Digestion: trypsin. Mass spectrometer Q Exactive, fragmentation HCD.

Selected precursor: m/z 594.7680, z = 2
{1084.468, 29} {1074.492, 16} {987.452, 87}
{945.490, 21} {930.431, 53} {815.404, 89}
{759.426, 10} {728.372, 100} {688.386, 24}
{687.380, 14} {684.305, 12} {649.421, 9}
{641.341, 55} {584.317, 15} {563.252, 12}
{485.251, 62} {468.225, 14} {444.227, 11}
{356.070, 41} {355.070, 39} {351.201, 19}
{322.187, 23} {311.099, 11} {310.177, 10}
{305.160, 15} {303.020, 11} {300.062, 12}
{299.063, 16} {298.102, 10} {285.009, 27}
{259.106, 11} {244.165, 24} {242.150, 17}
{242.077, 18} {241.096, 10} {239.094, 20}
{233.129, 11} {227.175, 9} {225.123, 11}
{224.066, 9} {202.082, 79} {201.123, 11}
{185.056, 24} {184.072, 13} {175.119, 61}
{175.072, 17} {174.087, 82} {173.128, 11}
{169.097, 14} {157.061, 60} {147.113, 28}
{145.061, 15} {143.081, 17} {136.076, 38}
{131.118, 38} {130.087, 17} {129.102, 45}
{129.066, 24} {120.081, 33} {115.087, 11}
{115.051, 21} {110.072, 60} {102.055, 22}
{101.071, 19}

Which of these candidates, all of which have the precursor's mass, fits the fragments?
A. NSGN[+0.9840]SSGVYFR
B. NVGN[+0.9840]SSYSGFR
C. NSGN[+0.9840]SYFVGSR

Answer: A
A count of matched b and y ions gives 12 for A, 3 for B and 8 for C.

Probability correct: 99%
Ion assignments: 120.081 F immonium, 136.076 Y immonium, 145.061 internal-SG, 157.061 internal-SS-H2O, 174.087 a2, 175.072 internal-SS, 175.119 y1, 184.072 b2-H2O, 185.056 b2-NH3, 202.082 b2, 241.096 b3-H2O, 242.077 b3-NH3, 259.106 b3, 305.160 y2-NH3, 322.187 y2, 468.225 y3-NH3, 485.251 y3, 584.317 y4, 641.341 y5, 728.372 y6, 815.404 y7, 930.431 y8, 987.452 y9, 1074.492 y10